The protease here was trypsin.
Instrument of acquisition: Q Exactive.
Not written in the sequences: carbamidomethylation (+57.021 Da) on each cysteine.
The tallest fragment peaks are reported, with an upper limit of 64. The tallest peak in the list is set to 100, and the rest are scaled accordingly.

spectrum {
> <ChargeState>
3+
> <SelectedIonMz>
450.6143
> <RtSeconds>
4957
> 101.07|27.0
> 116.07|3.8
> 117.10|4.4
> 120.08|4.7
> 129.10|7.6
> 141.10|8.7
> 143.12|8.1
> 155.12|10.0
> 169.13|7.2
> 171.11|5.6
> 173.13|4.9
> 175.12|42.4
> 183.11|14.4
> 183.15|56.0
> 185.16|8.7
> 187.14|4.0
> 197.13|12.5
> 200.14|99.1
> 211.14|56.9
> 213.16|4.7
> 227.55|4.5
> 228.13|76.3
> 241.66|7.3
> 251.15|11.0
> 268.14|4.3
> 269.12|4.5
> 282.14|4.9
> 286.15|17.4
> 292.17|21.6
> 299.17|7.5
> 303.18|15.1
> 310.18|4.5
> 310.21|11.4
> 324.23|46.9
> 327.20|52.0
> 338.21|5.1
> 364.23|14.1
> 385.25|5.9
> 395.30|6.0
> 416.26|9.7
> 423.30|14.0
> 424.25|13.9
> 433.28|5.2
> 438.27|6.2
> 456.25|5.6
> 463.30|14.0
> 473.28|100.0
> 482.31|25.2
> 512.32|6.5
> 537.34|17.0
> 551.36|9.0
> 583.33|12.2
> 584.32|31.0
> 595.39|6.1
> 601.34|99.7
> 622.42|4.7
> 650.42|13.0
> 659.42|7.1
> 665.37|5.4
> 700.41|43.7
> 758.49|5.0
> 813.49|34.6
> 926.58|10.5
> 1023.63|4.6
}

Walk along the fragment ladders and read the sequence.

The precursor's neutral mass is 1348.821 Da, given m/z 450.6143 and charge 3+.

From a start of water plus a proton (19.018), the y ions read from the C-terminal end:
y1 175.12: +156.10 = R
y2 303.18: +128.06 = Q
y3 416.26: +113.08 = L/I
y4 473.28: +57.02 = G
y5 601.34: +128.06 = Q
y6 700.41: +99.07 = V
y7 813.49: +113.08 = L/I
y8 926.58: +113.09 = L/I
y9 1023.63: +97.05 = P
From the final y ion to the full peptide (MH+): 326.20 = an unresolved gap

Start at 1.007 (a proton) and follow the b series from the N-terminus:
b2 228.13: +227.12 = a gap that could be A + R, or L/I + N, or Q + V
b3 327.20: +99.07 = V
b4 424.25: +97.05 = P
b5 537.34: +113.09 = L/I
b6 650.42: +113.08 = L/I

Combined: (227.12 Da)VPLLVQGLQR. These steps give only the mass of each gap. Leu and Ile weigh the same, so both are written L.

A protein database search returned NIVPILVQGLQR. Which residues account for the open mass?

Gap 227.12 -> NI (227.127)
Peptide mass: 1348.819 Da (calculated).

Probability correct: 99%
Interpreted peaks: {"imm. Q": 101.07, "GL-CO internal": 143.12, "VP-CO internal": 169.13, "GL internal": 171.11, "y1": 175.12, "PI-CO internal": 183.15, "IV-CO internal": 185.16, "VP internal": 197.13, "a2": 200.14, "PI internal": 211.14, "IV internal": 213.16, "b2": 228.13, "y2-NH3": 286.15, "QGL internal": 299.17, "y2": 303.18, "b3-NH3": 310.18, "IVP internal": 310.21, "PIL internal": 324.23, "b3": 327.20, "y3": 416.26, "IVPI internal": 423.30, "b4": 424.25, "y4-NH3": 456.25, "y4": 473.28, "y9²⁺": 512.32, "b5": 537.34, "PILVQ internal": 551.36, "y5-NH3": 584.32, "y5": 601.34, "a6": 622.42, "b6": 650.42, "y6": 700.41, "y7": 813.49, "y8": 926.58, "y9": 1023.63}